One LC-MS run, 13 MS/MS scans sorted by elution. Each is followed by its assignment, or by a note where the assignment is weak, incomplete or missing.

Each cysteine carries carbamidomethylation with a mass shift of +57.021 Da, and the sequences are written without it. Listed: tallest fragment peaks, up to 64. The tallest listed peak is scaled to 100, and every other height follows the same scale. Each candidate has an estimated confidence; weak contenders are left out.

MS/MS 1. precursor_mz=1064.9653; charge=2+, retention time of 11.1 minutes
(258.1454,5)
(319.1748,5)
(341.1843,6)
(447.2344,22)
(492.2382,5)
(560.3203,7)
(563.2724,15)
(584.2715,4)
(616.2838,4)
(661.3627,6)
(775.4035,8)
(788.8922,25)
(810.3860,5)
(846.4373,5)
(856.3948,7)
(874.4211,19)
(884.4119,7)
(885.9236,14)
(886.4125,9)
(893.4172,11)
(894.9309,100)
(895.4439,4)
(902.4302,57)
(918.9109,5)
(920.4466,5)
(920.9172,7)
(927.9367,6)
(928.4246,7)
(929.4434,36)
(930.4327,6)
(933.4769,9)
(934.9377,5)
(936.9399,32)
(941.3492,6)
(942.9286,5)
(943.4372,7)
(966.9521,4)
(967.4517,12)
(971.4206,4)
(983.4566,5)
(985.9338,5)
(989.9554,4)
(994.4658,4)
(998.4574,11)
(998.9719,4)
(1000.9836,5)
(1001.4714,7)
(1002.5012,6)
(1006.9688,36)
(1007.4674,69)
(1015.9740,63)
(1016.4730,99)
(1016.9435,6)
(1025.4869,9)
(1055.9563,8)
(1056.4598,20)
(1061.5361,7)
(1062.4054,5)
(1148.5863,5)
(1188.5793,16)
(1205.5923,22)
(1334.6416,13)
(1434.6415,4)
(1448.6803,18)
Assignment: ASS(+79.97)PSGKMDGEKPVDASEEK
Match probability: 95%
Annotation: 258.1454 = y2-H2O, 492.2382 = y4, 563.2724 = y5, 616.2838 = PSGKMD internal, 810.3860 = y15 2+, 856.3948 = y8-H2O, 874.4211 = y8, 893.4172 = y17-H2O 2+, 902.4302 = y17 2+, 936.9399 = y18-H3PO4 2+, 941.3492 = b9, 942.9286 = b19-H3PO4 2+, 943.4372 = b19-H3PO4 2+ isotope, 985.9338 = y18 2+, 1002.5012 = y9, 1015.9740 = prec-H3PO4 2+, 1016.4730 = prec-H3PO4 2+ isotope, 1055.9563 = prec-H2O 2+, 1056.4598 = prec-NH3 2+, 1188.5793 = y11, 1434.6415 = y13

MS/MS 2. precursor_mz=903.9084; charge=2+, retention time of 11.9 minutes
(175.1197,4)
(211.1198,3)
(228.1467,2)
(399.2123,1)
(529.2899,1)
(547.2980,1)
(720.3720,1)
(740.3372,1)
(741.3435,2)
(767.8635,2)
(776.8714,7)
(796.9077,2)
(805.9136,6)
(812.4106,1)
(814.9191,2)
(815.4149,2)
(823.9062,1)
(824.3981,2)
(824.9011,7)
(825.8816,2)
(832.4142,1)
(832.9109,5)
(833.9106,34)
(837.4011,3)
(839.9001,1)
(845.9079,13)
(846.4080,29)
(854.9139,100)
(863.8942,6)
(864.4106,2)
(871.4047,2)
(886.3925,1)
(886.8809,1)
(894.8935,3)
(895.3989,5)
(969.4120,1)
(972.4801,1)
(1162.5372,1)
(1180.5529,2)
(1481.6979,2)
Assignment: ARSYIETETES(+79.97)RER
Match probability: 70%
Could also be: ARSYIET(+79.97)ETESRER, probability 10%; ARSYIETET(+79.97)ESRER, probability 10%
Too few site-determining ions to place the modification firmly.
Annotation, assuming the first: 175.1197 = y1, 211.1198 = b2-NH3, 228.1467 = b2, 529.2899 = y4-H3PO4, 720.3720 = b6, 741.3435 = y12-H3PO4 2+, 767.8635 = b13-H3PO4 2+, 854.9139 = prec-H3PO4 2+, 894.8935 = prec-H2O 2+, 895.3989 = prec-NH3 2+, 1162.5372 = b10-H2O, 1180.5529 = b10, 1481.6979 = y12-H3PO4

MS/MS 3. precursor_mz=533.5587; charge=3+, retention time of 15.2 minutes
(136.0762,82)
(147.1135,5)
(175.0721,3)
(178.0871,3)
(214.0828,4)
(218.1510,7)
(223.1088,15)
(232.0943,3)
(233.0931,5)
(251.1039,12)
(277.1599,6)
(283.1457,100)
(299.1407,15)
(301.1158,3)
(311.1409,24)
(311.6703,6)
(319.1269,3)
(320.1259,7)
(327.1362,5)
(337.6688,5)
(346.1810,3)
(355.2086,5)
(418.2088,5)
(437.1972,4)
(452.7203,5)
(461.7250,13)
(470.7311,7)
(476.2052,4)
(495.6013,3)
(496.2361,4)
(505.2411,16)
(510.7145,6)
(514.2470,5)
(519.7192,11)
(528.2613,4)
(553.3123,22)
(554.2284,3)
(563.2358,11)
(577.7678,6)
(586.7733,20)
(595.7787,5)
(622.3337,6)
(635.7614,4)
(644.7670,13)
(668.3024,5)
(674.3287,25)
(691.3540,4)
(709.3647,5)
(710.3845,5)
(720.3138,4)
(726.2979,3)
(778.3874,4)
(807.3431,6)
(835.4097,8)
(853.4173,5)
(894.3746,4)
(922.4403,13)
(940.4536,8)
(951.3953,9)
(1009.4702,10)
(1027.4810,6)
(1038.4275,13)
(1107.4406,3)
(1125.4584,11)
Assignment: FYYSSGSSS(+79.97)PTHAK
Match probability: 99%
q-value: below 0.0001
Annotation: 136.0762 = immonium Y, 147.1135 = y1, 175.0721 = SS internal, 214.0828 = SSG-H2O internal, 218.1510 = y2, 223.1088 = YS-CO internal, 232.0943 = SSG internal, 233.0931 = YS-H2O internal, 251.1039 = YS internal, 277.1599 = y5 2+, 283.1457 = a2, 299.1407 = YY-CO internal, 311.1409 = b2, 311.6703 = y6-H3PO4 2+, 319.1269 = SSGS internal, 327.1362 = YY internal, 355.2086 = y3, 470.7311 = y10-H3PO4 2+, 476.2052 = y9 2+, 510.7145 = y10-H2O 2+, 514.2470 = y11-H3PO4 2+, 519.7192 = y10 2+, 553.3123 = y5, 554.2284 = y11-H2O 2+, 563.2358 = y11 2+, 595.7787 = y12-H3PO4 2+, 622.3337 = y6-H3PO4, 635.7614 = y12-H2O 2+, 644.7670 = y12 2+, 709.3647 = y7-H3PO4, 720.3138 = y6, 726.2979 = y13 2+, 807.3431 = y7, 853.4173 = y9-H3PO4, 894.3746 = y8, 940.4536 = y10-H3PO4, 951.3953 = y9, 1027.4810 = y11-H3PO4, 1038.4275 = y10, 1107.4406 = y11-H2O, 1125.4584 = y11

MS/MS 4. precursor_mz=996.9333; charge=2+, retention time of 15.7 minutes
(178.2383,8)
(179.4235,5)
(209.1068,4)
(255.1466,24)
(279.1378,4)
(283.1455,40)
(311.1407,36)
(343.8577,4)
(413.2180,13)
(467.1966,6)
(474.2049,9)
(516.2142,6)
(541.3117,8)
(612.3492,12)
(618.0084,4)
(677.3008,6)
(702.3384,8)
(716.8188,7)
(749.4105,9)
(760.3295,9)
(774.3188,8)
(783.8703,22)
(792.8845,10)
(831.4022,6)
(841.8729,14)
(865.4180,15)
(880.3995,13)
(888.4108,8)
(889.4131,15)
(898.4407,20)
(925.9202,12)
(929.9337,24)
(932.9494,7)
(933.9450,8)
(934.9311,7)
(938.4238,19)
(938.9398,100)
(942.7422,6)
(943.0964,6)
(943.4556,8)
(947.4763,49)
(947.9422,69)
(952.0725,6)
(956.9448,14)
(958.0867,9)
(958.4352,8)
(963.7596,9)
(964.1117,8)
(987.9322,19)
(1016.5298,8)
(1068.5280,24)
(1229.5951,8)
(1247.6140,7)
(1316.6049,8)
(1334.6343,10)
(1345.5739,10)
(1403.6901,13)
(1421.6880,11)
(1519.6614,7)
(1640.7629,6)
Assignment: FYYSSGSSS(+79.97)PTHAKSAHV
Match probability: 60%
Could also be: FYYSSGSSSPT(+79.97)HAKSAHV, probability 10%; FYYSSGSS(+79.97)SPTHAKSAHV, probability 10%; FYYSSGS(+79.97)SSPTHAKSAHV, probability 10%
Too few site-determining ions to place the modification firmly.
Annotation, assuming the first: 255.1466 = y2, 283.1455 = a2, 311.1407 = b2, 413.2180 = y4, 474.2049 = b3, 541.3117 = y5, 612.3492 = y6, 716.8188 = y14 2+, 749.4105 = y7, 760.3295 = y15 2+, 774.3188 = b7-H2O, 792.8845 = y16-H3PO4 2+, 841.8729 = y16 2+, 889.4131 = b17-H3PO4 2+, 947.9422 = prec-H3PO4 2+, 987.9322 = prec-H2O 2+, 1016.5298 = y10-H3PO4, 1247.6140 = y13-H3PO4, 1421.6880 = y15-H3PO4, 1519.6614 = y15

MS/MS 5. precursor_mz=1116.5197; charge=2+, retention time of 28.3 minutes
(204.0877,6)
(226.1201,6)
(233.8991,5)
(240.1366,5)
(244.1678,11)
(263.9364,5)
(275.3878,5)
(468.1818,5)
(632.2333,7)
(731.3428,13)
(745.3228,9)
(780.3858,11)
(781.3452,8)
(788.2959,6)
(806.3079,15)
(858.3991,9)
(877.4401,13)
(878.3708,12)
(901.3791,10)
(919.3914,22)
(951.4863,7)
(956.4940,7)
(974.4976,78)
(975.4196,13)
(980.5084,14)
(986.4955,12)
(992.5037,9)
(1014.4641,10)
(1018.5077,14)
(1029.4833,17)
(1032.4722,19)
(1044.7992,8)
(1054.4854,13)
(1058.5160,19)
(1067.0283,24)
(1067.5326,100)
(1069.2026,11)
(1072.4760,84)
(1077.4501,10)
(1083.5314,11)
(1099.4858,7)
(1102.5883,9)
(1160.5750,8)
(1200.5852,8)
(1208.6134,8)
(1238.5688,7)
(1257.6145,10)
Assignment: SSPCSTGEILKPPPPSEGS(+79.97)PK
Match probability: 70%
Could also be: SSPCSTGEILKPPPPS(+79.97)EGSPK, probability 15%
Too few site-determining ions to place the modification firmly.
Annotation, assuming the first: 244.1678 = y2, 468.1818 = y4, 632.2333 = PCSTGE internal, 780.3858 = y8-H3PO4, 788.2959 = b8-H2O, 806.3079 = b8, 877.4401 = y9-H3PO4, 878.3708 = y8, 901.3791 = b9-H2O, 919.3914 = b9, 974.4976 = y10-H3PO4, 975.4196 = y9, 980.5084 = y19-H3PO4 2+, 1014.4641 = b10-H2O, 1029.4833 = y19 2+, 1032.4722 = b10, 1054.4854 = y10-H2O, 1067.5326 = prec-H3PO4 2+, 1072.4760 = y10, 1102.5883 = y11-H3PO4, 1160.5750 = b11, 1200.5852 = y11, 1257.6145 = b12

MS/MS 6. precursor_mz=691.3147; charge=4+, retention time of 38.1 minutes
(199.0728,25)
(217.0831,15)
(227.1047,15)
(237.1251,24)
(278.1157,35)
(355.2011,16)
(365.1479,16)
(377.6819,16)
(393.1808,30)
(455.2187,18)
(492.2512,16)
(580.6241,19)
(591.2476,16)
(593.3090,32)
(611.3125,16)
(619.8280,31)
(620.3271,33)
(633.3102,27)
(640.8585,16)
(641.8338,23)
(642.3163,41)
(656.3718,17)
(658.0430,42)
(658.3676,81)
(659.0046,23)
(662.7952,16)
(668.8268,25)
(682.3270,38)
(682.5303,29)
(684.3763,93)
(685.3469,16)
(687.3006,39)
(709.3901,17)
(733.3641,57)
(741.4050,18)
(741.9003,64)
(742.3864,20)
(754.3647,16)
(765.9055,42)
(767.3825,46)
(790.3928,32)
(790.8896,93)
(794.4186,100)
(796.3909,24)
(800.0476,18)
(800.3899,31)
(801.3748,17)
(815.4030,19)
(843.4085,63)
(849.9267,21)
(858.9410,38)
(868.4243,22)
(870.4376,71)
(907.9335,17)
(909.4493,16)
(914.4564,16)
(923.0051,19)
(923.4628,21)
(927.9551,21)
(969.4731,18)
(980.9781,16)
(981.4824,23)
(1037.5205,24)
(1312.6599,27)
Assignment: YNSPELDEEGYSIRPEEPGS(+79.97)TKGK
Match probability: 65%
Could also be: YNSPELDEEGYSIRPEEPGST(+79.97)KGK, probability 30%
Too few site-determining ions to place the modification firmly.
Annotation, assuming the first: 278.1157 = b2, 365.1479 = b3, 377.6819 = y7 2+, 455.2187 = PELD internal, 591.2476 = b5, 633.3102 = y11 2+, 640.8585 = y12-H3PO4 2+, 656.3718 = y7-H3PO4, 684.3763 = y13-H3PO4 2+, 687.3006 = b6-NH3, 733.3641 = y13 2+, 754.3647 = y7, 765.9055 = y14-H3PO4 2+, 794.4186 = y15-H3PO4 2+, 800.0476 = y21 3+, 843.4085 = y15 2+, 858.9410 = y16-H3PO4 2+, 907.9335 = y16 2+, 914.4564 = y9-H3PO4, 923.4628 = y17-H3PO4 2+, 980.9781 = y18-H3PO4 2+, 981.4824 = y18-H3PO4 2+ isotope, 1037.5205 = y19-H3PO4 2+

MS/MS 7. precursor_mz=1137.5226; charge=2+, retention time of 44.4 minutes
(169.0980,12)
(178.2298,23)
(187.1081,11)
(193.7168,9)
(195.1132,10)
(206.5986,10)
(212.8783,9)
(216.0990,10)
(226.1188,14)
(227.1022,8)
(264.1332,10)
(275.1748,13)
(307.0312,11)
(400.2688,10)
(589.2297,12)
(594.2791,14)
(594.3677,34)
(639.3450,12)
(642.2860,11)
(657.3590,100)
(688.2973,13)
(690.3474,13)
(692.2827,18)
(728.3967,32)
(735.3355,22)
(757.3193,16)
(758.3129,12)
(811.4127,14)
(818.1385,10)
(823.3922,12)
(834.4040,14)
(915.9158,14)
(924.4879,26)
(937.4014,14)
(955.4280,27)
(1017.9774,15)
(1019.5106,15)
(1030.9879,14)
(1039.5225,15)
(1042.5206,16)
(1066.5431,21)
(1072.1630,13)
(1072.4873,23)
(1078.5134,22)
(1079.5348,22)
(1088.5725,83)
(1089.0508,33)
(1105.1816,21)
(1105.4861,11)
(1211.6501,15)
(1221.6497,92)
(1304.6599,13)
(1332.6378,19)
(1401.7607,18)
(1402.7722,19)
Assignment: SQGGGDSVS(+79.97)PTPPEGLAPGVEAGK
Match probability: 75%
Could also be: SQGGGDSVSPT(+79.97)PPEGLAPGVEAGK, probability 15%
Too few site-determining ions to place the modification firmly.
Annotation, assuming the first: 187.1081 = y2-NH3, 216.0990 = b2, 226.1188 = APG internal, 275.1748 = y3, 589.2297 = b7, 639.3450 = y7-H2O, 657.3590 = y7, 688.2973 = b8, 728.3967 = y8, 757.3193 = b9-H3PO4, 834.4040 = y17-H2O 2+, 955.4280 = b11-H3PO4, 1221.6497 = y13, 1401.7607 = y15-H2O, 1402.7722 = y15-H2O isotope

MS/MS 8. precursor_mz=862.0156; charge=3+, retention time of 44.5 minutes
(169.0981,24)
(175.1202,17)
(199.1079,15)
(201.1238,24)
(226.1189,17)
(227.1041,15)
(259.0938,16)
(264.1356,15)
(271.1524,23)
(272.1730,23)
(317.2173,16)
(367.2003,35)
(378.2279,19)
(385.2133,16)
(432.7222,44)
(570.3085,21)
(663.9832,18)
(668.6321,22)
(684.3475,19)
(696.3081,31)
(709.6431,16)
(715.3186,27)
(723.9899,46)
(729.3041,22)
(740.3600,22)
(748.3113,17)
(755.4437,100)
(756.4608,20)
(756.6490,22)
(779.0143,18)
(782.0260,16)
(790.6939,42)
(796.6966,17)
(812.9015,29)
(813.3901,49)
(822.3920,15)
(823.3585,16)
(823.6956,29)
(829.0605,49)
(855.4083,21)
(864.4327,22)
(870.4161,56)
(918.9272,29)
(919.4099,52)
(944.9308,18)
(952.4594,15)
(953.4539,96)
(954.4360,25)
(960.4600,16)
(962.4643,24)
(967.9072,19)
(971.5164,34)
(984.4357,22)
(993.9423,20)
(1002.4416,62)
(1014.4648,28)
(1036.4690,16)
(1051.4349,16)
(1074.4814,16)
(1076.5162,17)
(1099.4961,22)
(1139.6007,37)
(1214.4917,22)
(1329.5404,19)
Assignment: NRPGYVS(+79.97)EEEEDDEDYEMAVK
Match probability: 80%
Could also be: NRPGY(+79.97)VSEEEEDDEDYEMAVK, probability 5%
Too few site-determining ions to place the modification firmly.
Annotation, assuming the first: 271.1524 = b2, 317.2173 = y3, 740.3600 = y6, 855.4083 = y7, 984.4357 = y8, 1014.4648 = b9-H3PO4, 1214.4917 = y10

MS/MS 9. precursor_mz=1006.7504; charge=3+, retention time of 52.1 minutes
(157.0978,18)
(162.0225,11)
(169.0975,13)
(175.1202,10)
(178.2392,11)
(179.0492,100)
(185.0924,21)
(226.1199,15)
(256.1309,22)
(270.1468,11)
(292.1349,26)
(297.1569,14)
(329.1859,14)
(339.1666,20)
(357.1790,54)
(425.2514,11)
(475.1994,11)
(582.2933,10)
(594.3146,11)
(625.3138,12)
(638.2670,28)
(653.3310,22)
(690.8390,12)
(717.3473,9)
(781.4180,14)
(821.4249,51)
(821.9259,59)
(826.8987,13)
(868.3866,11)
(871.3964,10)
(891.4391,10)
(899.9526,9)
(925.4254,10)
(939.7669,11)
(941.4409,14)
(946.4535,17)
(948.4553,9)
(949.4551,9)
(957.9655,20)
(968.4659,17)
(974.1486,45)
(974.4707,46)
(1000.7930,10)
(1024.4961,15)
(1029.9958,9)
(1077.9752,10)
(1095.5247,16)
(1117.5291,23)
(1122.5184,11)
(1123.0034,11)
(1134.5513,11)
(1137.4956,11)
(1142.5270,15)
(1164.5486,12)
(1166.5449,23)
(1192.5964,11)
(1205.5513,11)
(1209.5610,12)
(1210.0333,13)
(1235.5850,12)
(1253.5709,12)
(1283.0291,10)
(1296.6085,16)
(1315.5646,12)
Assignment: SPATPQAKPDGAAGMAAEEEEDEYS(+79.97)GGLC
Match probability: 90%
Annotation: 157.0978 = a2, 179.0492 = y1, 185.0924 = b2, 256.1309 = b3, 270.1468 = PAT internal, 292.1349 = y2, 297.1569 = PQA internal, 329.1859 = a4, 339.1666 = b4-H2O, 357.1790 = b4, 425.2514 = PQAK internal, 475.1994 = y5-H3PO4, 582.2933 = b6, 625.3138 = b14 2+, 638.2670 = y6-H3PO4, 653.3310 = b7, 690.8390 = b15 2+, 717.3473 = b16-H2O 2+, 781.4180 = b8, 1192.5964 = b13

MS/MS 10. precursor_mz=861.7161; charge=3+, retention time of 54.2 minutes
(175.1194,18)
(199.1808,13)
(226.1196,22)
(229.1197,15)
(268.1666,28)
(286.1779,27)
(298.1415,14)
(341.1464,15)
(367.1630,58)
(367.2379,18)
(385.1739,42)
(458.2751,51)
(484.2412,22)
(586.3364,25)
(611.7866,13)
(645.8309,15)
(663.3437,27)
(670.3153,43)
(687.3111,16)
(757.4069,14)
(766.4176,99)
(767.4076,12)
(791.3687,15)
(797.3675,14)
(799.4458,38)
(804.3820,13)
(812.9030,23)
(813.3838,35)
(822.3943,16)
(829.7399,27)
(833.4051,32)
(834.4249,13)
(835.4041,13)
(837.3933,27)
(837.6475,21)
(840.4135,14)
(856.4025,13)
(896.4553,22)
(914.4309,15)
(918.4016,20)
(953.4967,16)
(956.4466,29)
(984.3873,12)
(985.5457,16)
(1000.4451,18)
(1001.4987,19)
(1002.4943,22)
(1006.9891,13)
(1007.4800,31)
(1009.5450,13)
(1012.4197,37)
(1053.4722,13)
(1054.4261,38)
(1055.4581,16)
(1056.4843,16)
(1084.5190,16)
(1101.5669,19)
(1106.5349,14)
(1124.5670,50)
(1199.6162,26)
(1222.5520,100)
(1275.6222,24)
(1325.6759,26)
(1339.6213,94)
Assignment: ANS(+79.97)LDGFAQNCPQDSVNVQPVSR
Match probability: 90%
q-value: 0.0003
Annotation: 175.1194 = y1, 458.2751 = y4, 586.3364 = y5, 663.3437 = y12 2+, 687.3111 = b7-H3PO4, 791.3687 = y14-H2O 2+, 799.4458 = y7, 984.3873 = b9, 985.5457 = y9, 1000.4451 = b10-H3PO4, 1325.6759 = y12

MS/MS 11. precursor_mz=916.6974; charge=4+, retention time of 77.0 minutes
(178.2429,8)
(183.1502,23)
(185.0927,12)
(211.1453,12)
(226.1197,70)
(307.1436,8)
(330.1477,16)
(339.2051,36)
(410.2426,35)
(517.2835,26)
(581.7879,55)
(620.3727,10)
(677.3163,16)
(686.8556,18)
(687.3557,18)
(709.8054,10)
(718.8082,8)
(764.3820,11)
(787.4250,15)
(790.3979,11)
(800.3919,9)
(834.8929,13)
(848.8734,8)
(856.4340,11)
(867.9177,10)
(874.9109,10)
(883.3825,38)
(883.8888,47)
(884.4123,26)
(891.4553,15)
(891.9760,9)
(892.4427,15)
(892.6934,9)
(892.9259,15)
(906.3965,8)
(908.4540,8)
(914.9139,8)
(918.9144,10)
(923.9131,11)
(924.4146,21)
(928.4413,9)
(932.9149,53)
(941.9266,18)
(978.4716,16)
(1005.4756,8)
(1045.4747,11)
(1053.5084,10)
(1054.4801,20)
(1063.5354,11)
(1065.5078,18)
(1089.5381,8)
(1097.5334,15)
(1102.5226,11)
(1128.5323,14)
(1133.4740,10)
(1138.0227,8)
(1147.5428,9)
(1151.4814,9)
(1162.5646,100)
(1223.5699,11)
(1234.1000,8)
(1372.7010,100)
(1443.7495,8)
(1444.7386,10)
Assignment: SPSVS(+79.97)PDRGSTPTSPYSVPQIAPLPSSTLCPICK
Match probability: 60%
Could also be: SPS(+79.97)VSPDRGSTPTSPYSVPQIAPLPSSTLCPICK, probability 15%; S(+79.97)PSVSPDRGSTPTSPYSVPQIAPLPSSTLCPICK, probability 10%
Too few site-determining ions to place the modification firmly.
Annotation, assuming the first: 183.1502 = PL-CO internal, 185.0927 = b2, 211.1453 = PL internal, 226.1197 = PQ internal, 307.1436 = y2, 339.2051 = PQI internal, 410.2426 = PQIA internal, 517.2835 = y4, 581.7879 = y10 2+, 677.3163 = y5, 686.8556 = y12 2+, 687.3557 = y12 2+ isotope, 709.8054 = b14-H2O 2+, 718.8082 = b14 2+, 790.3979 = y6, 848.8734 = b16 2+, 883.3825 = b17-H2O 2+, 883.8888 = b17-NH3 2+, 891.4553 = y7, 892.9259 = b18-H3PO4 2+, 932.9149 = b18-H2O 2+, 941.9266 = b18 2+, 978.4716 = y8, 1005.4756 = b20-H3PO4 2+, 1045.4747 = b20-H2O 2+, 1053.5084 = b11-H3PO4, 1054.4801 = b20 2+, 1065.5078 = y9, 1097.5334 = b22-H3PO4 2+, 1102.5226 = b21-NH3 2+, 1133.4740 = b11-H2O, 1138.0227 = b22-NH3 2+, 1151.4814 = b11, 1162.5646 = y10, 1372.7010 = y12, 1443.7495 = y13

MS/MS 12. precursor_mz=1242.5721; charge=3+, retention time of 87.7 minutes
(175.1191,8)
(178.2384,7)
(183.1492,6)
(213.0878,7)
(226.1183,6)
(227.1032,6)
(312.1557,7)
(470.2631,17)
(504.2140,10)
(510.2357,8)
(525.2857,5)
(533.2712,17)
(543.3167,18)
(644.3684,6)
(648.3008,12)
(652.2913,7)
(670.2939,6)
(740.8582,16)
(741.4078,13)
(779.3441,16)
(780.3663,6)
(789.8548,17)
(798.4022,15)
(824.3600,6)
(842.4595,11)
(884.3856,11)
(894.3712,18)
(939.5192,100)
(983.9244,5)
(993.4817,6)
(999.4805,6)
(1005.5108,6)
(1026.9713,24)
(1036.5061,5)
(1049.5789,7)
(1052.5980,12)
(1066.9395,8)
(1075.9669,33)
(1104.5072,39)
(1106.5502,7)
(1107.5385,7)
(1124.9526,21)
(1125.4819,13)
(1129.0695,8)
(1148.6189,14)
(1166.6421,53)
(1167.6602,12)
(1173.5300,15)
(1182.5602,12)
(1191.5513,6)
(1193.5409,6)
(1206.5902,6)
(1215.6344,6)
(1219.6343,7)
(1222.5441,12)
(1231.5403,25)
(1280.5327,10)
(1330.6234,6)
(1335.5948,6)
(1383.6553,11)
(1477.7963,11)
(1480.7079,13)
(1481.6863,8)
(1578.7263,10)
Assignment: LAALKDEPQTVPDVPSFGDS(+79.97)PPLS(+79.97)PIDMDTQER
Match probability: 85%
Annotation: 175.1191 = y1, 213.0878 = PD internal, 226.1183 = PQ internal, 227.1032 = EP internal, 312.1557 = VPD internal, 504.2140 = PSFGD internal, 525.2857 = b10-H2O 2+, 533.2712 = y4, 648.3008 = y5, 740.8582 = y13-H3PO4 2+, 741.4078 = b7, 779.3441 = y6, 789.8548 = y13 2+, 824.3600 = y14-H3PO4 2+, 894.3712 = y7, 983.9244 = y17-H3PO4 2+, 1049.5789 = b10-H2O, 1075.9669 = y19-H3PO4 2+, 1104.5072 = y9, 1124.9526 = y19 2+, 1125.4819 = y20-H3PO4 2+, 1148.6189 = b11-H2O, 1166.6421 = b11, 1173.5300 = y10-H3PO4, 1231.5403 = y22-H3PO4 2+, 1280.5327 = y22 2+, 1383.6553 = y12-H3PO4, 1477.7963 = b14, 1480.7079 = y13-H3PO4

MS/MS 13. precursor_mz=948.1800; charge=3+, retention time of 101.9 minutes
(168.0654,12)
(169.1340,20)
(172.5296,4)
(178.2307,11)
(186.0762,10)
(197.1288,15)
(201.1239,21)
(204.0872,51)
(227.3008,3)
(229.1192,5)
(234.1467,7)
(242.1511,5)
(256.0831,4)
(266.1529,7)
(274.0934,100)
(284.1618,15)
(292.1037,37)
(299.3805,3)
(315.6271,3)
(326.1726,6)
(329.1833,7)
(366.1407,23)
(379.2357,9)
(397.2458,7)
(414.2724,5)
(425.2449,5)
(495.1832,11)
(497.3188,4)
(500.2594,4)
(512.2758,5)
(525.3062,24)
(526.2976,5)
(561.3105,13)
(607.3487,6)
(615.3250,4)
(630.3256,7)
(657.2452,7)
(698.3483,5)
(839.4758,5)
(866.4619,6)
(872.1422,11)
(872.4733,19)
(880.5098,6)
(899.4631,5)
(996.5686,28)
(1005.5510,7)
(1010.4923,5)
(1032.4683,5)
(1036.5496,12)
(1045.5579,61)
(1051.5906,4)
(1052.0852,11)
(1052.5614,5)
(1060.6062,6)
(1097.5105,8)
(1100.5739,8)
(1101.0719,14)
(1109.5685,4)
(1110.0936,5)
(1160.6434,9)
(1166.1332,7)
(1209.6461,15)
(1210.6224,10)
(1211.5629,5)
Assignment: DIPVSLQPVLDTLLQLSGPKS(+79.97)PMVSK
Match probability: 90%
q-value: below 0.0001
Annotation: 201.1239 = a2, 229.1192 = b2, 234.1467 = y2, 266.1529 = PVS-H2O internal, 284.1618 = PVS internal, 326.1726 = b3, 329.1833 = SLQ internal, 397.2458 = a4, 425.2449 = b4, 512.2758 = b5, 525.3062 = PVSLQ internal, 561.3105 = y5, 607.3487 = b6-H2O, 630.3256 = y6-H3PO4, 872.1422 = y24 3+, 872.4733 = y24 3+ isotope, 996.5686 = y19-H3PO4 2+, 1010.4923 = y9, 1036.5496 = y19-H2O 2+, 1045.5579 = y19 2+, 1060.6062 = y20-H3PO4 2+, 1097.5105 = y10, 1100.5739 = y20-H2O 2+, 1101.0719 = y20-NH3 2+, 1160.6434 = y22-H3PO4 2+, 1166.1332 = y21 2+, 1209.6461 = y22 2+

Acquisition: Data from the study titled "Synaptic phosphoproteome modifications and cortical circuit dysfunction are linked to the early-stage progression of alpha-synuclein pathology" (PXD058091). The biological source of the sample is Mus musculus. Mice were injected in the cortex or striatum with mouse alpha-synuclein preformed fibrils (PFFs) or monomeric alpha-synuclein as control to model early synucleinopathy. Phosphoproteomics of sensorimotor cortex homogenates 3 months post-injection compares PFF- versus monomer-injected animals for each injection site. Cortex homogenized in ammonium bicarbonate with inhibitors, acetone precipitated, reduced/alkylated (iodoethanol), barocycler trypsin digestion, C18 desalting, PolyMAC phosphopeptide enrichment; nanoLC C18 160-min gradient, Orbitrap Fusion Lumos DDA HCD. Sample conditions: strain: C57; material: sensorimotor cortex homogenate; treatment: alpha-synuclein preformed fibrils; time: 3 months post-injection; extract: phosphopeptide enrichment (PolyMAC). The proteins underwent trypsin digestion. How were the spectra acquired? On Orbitrap Fusion Lumos, using HCD.